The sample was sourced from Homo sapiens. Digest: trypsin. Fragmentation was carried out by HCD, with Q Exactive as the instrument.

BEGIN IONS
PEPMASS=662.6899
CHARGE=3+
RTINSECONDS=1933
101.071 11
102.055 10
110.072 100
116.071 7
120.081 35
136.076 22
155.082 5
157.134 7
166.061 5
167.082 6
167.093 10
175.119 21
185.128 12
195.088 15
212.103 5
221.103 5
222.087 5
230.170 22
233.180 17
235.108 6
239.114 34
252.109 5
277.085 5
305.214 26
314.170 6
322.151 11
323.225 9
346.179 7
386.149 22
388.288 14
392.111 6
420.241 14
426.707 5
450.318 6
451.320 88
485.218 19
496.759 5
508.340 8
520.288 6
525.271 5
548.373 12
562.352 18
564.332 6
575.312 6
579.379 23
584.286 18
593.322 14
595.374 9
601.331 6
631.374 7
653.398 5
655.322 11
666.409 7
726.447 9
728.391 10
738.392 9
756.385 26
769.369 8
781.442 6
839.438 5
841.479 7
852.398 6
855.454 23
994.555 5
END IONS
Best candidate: (+304.21)-NSSYVHGGVDASGK(+304.21) - 99%
Modifications: a TMTpro tag on the N-terminus and a TMTpro tag on K14
Elemental formula: C73[13C]14H138N20[15N]4O28
Precursor mass error: +0.8 ppm
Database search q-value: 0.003
From protein: Ras GTPase-activating protein-binding protein 2 (G3BP2, Q9UN86)
Residues: 37-50
Protein's organism: Homo sapiens
Observed mass: 1985.048 Da
Peaks accounted for:
imm(H)	110.072
imm(Y)	136.076
internal HGG	252.109
tag ion	305.214
y1	451.320
b6++	496.759
y2	508.340
b7++	525.271
b3-H2O	575.312
b3	593.322
y3	595.374
y4	666.409
a4	728.391
b4	756.385
y5	781.442
b5	855.454
y8	994.555